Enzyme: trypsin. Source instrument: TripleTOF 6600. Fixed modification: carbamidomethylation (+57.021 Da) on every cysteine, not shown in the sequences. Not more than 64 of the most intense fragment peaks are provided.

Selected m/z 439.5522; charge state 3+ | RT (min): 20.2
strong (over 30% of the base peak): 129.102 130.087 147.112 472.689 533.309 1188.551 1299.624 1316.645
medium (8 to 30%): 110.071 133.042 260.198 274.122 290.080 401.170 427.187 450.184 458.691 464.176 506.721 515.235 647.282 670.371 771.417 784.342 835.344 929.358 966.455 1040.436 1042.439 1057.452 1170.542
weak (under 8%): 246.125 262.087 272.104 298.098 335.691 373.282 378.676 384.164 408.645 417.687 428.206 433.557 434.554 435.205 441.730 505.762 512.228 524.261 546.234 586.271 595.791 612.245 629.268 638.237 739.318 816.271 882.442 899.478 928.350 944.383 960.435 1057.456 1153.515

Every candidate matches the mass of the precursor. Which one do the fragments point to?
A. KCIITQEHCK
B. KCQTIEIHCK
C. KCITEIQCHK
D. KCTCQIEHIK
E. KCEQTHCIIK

KCEQTHCIIK, choice E. Looking at matched b and y ions, we get 4 for A, 4 for B, 3 for C, 5 for D and 15 for E.

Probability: 0.99
Interpreted peaks: 147.112 (y1 +K), 260.198 (y2 +I), 373.282 (y3 +I), 533.309 (y4 +C), 670.371 (y5 +H), 335.691 (y5²⁺), 771.417 (y6 +T), 899.478 (y7 +Q), 1188.551 (y9 +CE), 546.234 (b4), 647.282 (b5 +T), 784.342 (b6 +H), 472.689 (b7²⁺ +C), 1057.456 (b8 +I), 1170.542 (b9 +I), 129.102 (y1-H2O), 130.087 (y1-NH3), 882.442 (y7-NH3), 441.730 (y7-NH3²⁺), 505.762 (y8-H2O²⁺), 586.271 (y9-NH3²⁺), 272.104 (b2-NH3), 629.268 (b5-H2O), 384.164 (b6-NH3²⁺), 464.176 (b7-NH3²⁺), 1040.436 (b8-NH3), 1153.515 (b9-NH3), 1316.645 (prec), 246.125 (internal-CI-CO), 262.087 (internal-CE-CO), 274.122 (internal-CI), 290.080 (internal-CE), 298.098 (internal-HC), 512.228 (internal-THCI), 110.071 (imm. H), 133.042 (imm. C(cam))